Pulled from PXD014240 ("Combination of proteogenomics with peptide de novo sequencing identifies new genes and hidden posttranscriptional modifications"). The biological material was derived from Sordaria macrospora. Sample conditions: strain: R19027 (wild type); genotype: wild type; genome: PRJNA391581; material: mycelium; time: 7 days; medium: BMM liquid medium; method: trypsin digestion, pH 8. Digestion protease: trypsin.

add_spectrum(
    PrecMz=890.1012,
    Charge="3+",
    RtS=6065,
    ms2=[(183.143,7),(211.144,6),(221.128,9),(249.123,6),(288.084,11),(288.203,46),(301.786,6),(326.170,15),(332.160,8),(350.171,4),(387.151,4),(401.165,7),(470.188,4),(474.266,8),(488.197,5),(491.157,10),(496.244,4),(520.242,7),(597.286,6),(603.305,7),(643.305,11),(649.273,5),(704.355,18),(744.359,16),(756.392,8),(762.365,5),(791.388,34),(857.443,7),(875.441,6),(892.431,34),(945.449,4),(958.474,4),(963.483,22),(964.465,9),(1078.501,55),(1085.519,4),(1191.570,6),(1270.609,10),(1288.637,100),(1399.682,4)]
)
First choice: GDDLFTLLTSDTTPIDATSTEADIR, near certain, 99%
Molecular formula: C113H182N28O46; Calculated mass: 2667.2763 Da; Mass error: +2.0 ppm; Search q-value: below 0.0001; Measured neutral mass: 2667.282 Da; Stretches of unproven order: G1-D3, F5-T6, T9-T13, A22-D23, I24-R25
Fragment annotation:
ion	m/z
y2	288.203
y4	474.266
y5	603.305
y6	704.355
y7	791.388
y8	892.431
y9	963.483
y10	1078.501
y11	1191.570
y12	1288.637
b3	288.084
b4	401.165
b6	649.273
b7	762.365
b8	875.441
y9-H2O	945.449
y12-H2O	1270.609
b7-H2O	744.359
b8-H2O	857.443
b9-H2O	958.474
int. PI	211.144
int. FT-CO	221.128
int. FT	249.123
int. PID	326.170